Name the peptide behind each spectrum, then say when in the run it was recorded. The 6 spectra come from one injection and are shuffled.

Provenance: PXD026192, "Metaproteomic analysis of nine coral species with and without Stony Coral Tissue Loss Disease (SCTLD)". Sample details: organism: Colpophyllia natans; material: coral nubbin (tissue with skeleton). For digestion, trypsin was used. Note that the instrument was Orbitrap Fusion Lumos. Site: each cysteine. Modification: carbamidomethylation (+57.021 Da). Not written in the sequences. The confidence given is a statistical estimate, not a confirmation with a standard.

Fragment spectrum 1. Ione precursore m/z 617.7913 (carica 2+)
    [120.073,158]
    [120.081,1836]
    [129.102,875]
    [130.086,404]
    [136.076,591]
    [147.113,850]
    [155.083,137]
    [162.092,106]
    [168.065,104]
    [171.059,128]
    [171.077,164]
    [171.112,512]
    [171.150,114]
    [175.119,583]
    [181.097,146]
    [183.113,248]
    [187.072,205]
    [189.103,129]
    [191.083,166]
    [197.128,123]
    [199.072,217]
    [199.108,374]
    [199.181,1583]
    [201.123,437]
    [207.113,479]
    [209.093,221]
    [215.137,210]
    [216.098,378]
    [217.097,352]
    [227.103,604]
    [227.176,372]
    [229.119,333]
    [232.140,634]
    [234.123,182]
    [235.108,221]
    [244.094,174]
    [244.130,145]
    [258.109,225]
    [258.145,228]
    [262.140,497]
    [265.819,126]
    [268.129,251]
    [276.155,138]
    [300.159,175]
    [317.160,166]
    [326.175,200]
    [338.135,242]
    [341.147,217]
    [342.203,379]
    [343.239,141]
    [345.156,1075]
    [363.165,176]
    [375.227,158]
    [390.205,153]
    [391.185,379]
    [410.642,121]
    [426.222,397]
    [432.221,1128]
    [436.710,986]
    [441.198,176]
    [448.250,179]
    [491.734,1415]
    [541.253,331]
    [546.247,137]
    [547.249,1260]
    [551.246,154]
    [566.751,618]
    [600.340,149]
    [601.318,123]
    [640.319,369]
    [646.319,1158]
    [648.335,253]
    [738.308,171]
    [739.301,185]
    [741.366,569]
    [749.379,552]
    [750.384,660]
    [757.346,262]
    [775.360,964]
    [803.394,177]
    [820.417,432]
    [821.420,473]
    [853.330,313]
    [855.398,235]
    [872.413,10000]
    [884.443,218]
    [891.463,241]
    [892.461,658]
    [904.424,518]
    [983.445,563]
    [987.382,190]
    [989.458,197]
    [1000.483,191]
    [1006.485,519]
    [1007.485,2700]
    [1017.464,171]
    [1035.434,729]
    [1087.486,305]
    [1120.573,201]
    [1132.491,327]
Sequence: FSQPEVDAEGR
Posterior probability: 99%
Matched peaks: 120.081 [imm F]; 175.119 [y1]; 187.072 [internal-DA]; 199.108 [internal-PE-CO]; 201.123 [internal-EV-CO]; 207.113 [a2]; 209.093 [internal-PE-H2O]; 216.098 [internal-SQ]; 217.097 [b2-H2O]; 227.103 [internal-PE]; 229.119 [internal-EV]; 232.140 [y2]; 235.108 [b2]; 258.109 [internal-AEG]; 345.156 [b3-H2O]; 363.165 [b3]; 432.221 [y4]; 436.710 [y8 2+]; 441.198 [internal-PEVD]; 491.734 [y9-H2O 2+]; 547.249 [y5]; 646.319 [y6]; 757.346 [y7-H2O]; 775.360 [y7]; 855.398 [y8-NH3]; 872.413 [y8]; 983.445 [y9-NH3]; 1000.483 [y9]
Eluted at 29.6 min

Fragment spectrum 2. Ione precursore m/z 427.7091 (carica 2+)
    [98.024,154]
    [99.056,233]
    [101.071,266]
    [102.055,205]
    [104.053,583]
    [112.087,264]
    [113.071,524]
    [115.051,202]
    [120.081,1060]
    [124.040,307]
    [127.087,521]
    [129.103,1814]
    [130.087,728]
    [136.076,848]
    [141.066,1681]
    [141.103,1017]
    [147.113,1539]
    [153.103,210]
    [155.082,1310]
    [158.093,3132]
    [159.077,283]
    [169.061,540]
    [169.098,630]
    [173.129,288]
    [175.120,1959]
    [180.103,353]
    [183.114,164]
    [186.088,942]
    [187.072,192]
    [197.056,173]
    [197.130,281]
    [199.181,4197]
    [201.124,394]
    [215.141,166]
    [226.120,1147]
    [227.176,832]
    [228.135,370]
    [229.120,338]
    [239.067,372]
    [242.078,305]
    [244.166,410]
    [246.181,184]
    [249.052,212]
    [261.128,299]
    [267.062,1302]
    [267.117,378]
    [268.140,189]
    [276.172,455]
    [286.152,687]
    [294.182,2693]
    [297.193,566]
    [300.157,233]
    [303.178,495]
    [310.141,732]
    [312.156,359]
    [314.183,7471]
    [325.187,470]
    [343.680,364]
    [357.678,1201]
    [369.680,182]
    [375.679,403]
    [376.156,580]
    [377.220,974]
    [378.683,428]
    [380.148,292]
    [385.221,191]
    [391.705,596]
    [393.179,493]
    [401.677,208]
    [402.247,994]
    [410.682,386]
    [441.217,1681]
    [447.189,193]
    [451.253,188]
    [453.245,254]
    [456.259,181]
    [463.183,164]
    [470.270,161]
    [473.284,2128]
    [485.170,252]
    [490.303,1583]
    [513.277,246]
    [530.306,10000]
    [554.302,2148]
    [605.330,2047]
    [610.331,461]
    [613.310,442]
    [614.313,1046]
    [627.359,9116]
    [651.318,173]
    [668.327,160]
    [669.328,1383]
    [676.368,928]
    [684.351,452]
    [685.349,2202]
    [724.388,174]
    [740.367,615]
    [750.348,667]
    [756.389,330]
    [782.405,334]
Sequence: NADLM[+15.9949]FK
Posterior probability: 99%
Matched peaks: 104.053 [imm M]; 120.081 [imm F]; 129.103 [y1-H2O]; 130.087 [y1-NH3]; 147.113 [y1]; 158.093 [a2]; 169.061 [b2-NH3]; 186.088 [b2]; 276.172 [y2-H2O]; 294.182 [y2]; 377.220 [y3-CH4SO]; 441.217 [y3]; 490.303 [y4-CH4SO]; 554.302 [y4]; 605.330 [y5-CH4SO]; 651.318 [y5-H2O]; 669.328 [y5]; 676.368 [y6-CH4SO]; 740.367 [y6]
Eluted at 28.1 min

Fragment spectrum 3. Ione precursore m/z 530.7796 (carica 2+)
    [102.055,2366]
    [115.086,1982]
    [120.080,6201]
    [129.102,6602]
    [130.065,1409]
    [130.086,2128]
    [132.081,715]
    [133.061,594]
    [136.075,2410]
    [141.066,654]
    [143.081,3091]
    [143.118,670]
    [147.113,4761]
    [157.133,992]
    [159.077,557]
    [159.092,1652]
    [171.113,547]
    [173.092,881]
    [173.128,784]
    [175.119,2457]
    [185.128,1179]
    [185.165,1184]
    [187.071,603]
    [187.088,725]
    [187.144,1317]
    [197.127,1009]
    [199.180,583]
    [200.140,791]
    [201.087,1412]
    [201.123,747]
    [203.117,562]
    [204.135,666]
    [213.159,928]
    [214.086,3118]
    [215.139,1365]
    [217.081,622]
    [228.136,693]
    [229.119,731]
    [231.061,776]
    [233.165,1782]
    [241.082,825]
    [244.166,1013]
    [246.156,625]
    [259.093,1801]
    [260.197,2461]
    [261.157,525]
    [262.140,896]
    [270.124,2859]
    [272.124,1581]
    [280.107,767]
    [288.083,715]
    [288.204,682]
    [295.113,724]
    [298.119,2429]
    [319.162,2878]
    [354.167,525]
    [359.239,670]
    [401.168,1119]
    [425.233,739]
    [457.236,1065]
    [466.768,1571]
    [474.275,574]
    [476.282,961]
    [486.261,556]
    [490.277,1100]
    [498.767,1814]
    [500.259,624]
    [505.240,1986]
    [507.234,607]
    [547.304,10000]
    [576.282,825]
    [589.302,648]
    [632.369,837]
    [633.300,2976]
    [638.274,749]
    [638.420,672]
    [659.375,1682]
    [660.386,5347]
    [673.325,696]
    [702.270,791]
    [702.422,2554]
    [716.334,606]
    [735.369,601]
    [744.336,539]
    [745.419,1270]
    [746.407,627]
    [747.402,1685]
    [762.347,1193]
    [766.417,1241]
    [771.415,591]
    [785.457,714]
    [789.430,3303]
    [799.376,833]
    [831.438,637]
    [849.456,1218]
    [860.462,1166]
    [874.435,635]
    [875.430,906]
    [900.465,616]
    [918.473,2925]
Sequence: AAEEIGMLAR
Posterior probability: 99%
Matched peaks: 102.055 [imm E]; 115.086 [a2]; 143.081 [b2]; 175.119 [y1]; 246.156 [y2]; 272.124 [b3]; 359.239 [y3]; 401.168 [b4]; 490.277 [y4]; 547.304 [y5]; 660.386 [y6]; 771.415 [y7-H2O]; 789.430 [y7]; 900.465 [y8-H2O]; 918.473 [y8]
Eluted at 37.0 min

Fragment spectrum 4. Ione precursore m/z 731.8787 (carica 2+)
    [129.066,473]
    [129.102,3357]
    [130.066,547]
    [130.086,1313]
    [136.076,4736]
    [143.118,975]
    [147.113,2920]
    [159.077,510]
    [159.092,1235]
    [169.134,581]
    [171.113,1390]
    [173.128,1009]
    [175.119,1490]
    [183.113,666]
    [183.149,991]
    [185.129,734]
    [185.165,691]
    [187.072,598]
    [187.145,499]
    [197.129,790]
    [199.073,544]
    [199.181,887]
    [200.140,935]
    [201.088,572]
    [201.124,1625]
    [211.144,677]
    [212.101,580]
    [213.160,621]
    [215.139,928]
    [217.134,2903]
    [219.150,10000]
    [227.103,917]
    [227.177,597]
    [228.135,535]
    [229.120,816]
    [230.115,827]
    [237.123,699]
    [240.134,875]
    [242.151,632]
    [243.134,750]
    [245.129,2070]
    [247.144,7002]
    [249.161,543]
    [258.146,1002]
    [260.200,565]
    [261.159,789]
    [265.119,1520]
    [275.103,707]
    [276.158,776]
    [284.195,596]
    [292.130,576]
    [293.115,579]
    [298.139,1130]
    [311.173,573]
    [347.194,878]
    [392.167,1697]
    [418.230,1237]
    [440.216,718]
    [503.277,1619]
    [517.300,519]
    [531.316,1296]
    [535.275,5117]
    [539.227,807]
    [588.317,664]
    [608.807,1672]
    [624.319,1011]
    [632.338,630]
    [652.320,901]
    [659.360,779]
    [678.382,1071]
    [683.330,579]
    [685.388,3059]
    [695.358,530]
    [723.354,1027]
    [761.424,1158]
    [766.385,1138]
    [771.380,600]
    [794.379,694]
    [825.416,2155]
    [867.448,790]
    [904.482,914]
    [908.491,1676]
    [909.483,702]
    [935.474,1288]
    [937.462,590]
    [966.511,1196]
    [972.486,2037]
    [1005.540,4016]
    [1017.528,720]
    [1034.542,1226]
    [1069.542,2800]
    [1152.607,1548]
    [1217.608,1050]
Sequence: FVFPFM[+15.9949]FLAAEK
Posterior probability: 99%
Matched peaks: 129.102 [y1-H2O]; 130.086 [y1-NH3]; 147.113 [y1]; 219.150 [a2]; 247.144 [b2]; 258.146 [y2-H2O]; 276.158 [y2]; 347.194 [y3]; 392.167 [internal-PFM[+15.9949]]; 418.230 [y4]; 503.277 [y9-CH4SO 2+]; 531.316 [y5]; 535.275 [y9 2+]; 608.807 [y10 2+]; 652.320 [internal-PFM[+15.9949]FL]; 678.382 [y6]; 723.354 [parent-NH3 2+]; 761.424 [y7-CH4SO]; 825.416 [y7]; 908.491 [y8-CH4SO]; 972.486 [y8]; 1005.540 [y9-CH4SO]; 1069.542 [y9]; 1152.607 [y10-CH4SO]
Eluted at 71.9 min

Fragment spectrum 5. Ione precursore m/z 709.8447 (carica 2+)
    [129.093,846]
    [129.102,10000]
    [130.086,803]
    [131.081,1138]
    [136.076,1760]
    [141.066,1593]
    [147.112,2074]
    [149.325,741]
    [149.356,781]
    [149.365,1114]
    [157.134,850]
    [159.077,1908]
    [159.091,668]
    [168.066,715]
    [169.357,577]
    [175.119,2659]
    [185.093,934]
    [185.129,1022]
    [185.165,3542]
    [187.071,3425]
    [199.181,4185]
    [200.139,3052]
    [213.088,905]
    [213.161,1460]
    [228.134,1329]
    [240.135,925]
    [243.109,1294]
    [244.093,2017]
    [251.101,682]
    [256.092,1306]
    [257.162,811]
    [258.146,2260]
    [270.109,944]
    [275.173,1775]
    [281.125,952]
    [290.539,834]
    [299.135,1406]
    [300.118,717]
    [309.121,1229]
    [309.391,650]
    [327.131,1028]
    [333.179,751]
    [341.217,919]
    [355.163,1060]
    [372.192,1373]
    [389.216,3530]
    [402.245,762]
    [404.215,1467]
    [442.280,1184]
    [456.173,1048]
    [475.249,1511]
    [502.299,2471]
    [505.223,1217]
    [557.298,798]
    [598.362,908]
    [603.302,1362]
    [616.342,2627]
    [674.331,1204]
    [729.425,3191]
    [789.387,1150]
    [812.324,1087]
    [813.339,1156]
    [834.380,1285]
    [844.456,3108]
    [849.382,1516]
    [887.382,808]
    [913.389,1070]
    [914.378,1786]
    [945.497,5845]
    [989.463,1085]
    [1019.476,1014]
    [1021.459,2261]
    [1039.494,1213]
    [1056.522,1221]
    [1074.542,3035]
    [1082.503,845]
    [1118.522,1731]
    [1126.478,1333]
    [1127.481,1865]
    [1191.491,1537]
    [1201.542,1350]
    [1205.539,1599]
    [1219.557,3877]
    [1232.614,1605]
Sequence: ADGTETDLNLNQK
Posterior probability: 99%
Matched peaks: 129.102 [y1-H2O]; 130.086 [y1-NH3]; 147.112 [y1]; 159.077 [a2]; 187.071 [b2]; 244.093 [b3]; 257.162 [y2-H2O]; 258.146 [y2-NH3]; 275.173 [y2]; 327.131 [b4-H2O]; 341.217 [internal-LNL]; 372.192 [y3-NH3]; 389.216 [y3]; 456.173 [b5-H2O]; 502.299 [y4]; 616.342 [y5]; 674.331 [y12 2+]; 729.425 [y6]; 844.456 [y7]; 945.497 [y8]; 1056.522 [y9-H2O]; 1074.542 [y9]; 1127.481 [b11-NH3]; 1232.614 [y11]
Eluted at 30.3 min

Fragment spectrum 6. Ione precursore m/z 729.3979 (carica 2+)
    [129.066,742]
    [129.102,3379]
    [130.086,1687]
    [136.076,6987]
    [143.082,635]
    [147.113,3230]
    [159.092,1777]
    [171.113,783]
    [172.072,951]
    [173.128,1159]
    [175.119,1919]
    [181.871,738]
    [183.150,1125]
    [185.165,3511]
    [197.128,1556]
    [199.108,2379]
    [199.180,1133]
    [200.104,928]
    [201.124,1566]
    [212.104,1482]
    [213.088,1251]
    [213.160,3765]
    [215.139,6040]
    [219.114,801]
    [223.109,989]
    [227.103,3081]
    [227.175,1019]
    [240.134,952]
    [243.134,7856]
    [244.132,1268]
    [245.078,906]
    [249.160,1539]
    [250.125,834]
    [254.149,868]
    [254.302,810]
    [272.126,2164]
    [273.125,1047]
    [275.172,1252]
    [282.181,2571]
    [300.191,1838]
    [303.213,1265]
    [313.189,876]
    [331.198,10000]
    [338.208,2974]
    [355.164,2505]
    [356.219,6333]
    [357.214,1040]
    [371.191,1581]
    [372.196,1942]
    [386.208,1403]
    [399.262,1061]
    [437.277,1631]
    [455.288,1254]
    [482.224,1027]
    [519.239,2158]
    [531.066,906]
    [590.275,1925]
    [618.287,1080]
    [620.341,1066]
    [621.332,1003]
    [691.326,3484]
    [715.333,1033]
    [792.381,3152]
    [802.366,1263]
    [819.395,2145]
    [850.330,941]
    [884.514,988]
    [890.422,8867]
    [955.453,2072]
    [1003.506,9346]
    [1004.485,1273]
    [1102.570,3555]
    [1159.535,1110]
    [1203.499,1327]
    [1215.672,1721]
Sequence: ELLVLAQTADEQK
Posterior probability: 99%
Matched peaks: 129.102 [y1-H2O]; 130.086 [y1-NH3]; 147.113 [y1]; 185.165 [internal-LV-CO]; 199.180 [internal-LL-CO]; 200.104 [internal-AQ]; 213.160 [internal-LV]; 215.139 [a2]; 227.175 [internal-LL]; 243.134 [b2]; 245.078 [internal-DE]; 275.172 [y2]; 313.189 [internal-LAQ]; 338.208 [b3-H2O]; 356.219 [b3]; 386.208 [y3-H2O]; 437.277 [b4-H2O]; 455.288 [b4]; 519.239 [y4]; 590.275 [y5]; 691.326 [y6]; 802.366 [y7-NH3]; 819.395 [y7]; 890.422 [y8]; 1003.506 [y9]; 1102.570 [y10]; 1215.672 [y11]
Eluted at 44.1 min